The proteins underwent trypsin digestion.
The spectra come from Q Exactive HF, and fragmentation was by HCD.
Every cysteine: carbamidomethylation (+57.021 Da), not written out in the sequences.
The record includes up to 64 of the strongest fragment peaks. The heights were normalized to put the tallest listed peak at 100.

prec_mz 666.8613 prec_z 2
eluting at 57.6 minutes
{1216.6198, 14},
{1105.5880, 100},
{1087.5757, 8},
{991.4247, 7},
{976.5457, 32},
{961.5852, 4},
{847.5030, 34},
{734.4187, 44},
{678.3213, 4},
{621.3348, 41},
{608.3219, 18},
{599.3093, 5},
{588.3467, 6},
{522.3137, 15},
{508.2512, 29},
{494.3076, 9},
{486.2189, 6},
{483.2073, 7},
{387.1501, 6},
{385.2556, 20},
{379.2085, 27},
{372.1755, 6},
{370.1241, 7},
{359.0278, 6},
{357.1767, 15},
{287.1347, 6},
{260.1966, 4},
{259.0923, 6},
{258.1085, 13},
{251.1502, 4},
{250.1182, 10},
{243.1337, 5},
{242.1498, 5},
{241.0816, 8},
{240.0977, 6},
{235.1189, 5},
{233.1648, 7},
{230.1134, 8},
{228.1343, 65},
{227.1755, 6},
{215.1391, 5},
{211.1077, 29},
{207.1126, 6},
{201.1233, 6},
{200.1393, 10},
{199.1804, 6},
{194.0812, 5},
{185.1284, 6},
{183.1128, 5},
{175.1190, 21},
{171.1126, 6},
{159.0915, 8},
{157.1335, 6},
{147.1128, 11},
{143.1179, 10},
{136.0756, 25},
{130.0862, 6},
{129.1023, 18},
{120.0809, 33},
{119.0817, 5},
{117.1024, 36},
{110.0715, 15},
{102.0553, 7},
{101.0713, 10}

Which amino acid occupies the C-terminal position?
Arginine, written R.

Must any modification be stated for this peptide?
The answer is no.

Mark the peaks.
1105.5880 → y9
228.1343 → b2
734.4187 → y6
621.3348 → y5
847.5030 → y7
120.0809 → F immonium
976.5457 → y8
211.1077 → b2-NH3
508.2512 → y4
379.2085 → y3
175.1190 → y1
608.3219 → y10-H2O(2+)
357.1767 → b3
1216.6198 → y10-NH3
258.1085 → internal-QE
200.1393 → a2
101.0713 → Q immonium
241.0816 → internal-EE-H2O
230.1134 → internal-QE-CO
1087.5757 → y9-H2O
102.0553 → E immonium
199.1804 → internal-LL-CO
387.1501 → internal-QEE
240.0977 → internal-QE-H2O
259.0923 → internal-EE
227.1755 → internal-LL
372.1755 → internal-EEL
486.2189 → b4
215.1391 → internal-EL-CO
599.3093 → b5
243.1337 → internal-EL

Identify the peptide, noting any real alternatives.
VQEELLIEGFR (99%)

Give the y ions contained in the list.
y1, y3, y4, y5, y6, y7, y8 and y9.

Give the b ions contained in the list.
b2, b3, b4 and b5.

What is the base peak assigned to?
Peak at m/z 1105.5880, assigned y9: the last 9 residues (EELLIEGFR), charge 1+.

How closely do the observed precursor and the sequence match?
Error -0.4 ppm vs. calculated m/z 666.8615.